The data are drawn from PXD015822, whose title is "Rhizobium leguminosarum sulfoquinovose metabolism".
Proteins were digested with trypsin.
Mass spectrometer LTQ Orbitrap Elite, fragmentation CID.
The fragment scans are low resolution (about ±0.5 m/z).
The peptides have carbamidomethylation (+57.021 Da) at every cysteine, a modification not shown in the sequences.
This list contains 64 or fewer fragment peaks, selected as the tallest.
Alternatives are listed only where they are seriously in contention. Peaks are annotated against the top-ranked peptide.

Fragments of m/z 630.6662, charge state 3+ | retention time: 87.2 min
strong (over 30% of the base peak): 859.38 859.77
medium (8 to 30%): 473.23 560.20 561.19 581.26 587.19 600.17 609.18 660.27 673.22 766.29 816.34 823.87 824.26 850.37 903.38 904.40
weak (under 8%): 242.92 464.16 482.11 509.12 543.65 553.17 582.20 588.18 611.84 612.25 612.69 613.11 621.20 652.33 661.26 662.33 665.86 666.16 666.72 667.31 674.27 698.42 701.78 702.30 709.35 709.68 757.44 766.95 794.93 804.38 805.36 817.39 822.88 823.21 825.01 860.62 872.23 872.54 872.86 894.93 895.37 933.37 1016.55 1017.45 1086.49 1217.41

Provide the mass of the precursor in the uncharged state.
1888.977 Da, which is the difference m/z − 1.00728 multiplied by 3.

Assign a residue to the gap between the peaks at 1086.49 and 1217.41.
The step is 130.92; methionine (M) has residue mass 131.04 and matches it.

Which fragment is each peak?
  473.23 y5
  560.20 y6 +S
  673.22 y7 +L
  804.38 y8 +M
  933.37 y9 +E
  652.33 y12 2+ +KLE
  701.78 y13 2+ +V
  766.29 y14 2+ +E
  823.87 y15 2+ +D
  859.38 y16 2+ +A
  894.93 y17 2+ +A
  587.19 b6
  1086.49 b10
  1217.41 b11 +M
  609.18 b11 2+
  665.86 b12 2+ +L
  709.35 b13 2+ +S
  822.88 b16 2+ +GIG
  872.54 b17 2+ +V
  850.37 y16-H2O 2+
  600.17 b11-H2O 2+
  561.19 y6 isotope

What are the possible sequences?
TAADEVKLEEMLSGIGVK (confident)

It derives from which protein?
ABC transporter substrate-binding protein (HLI17_26095, A0A7Y2R985, Rhizobium laguerreae), residues 129 to 146.

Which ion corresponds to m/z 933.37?
The peak at m/z 933.37 belongs to y9, i.e. the last 9 residues (EMLSGIGVK), charge 1+.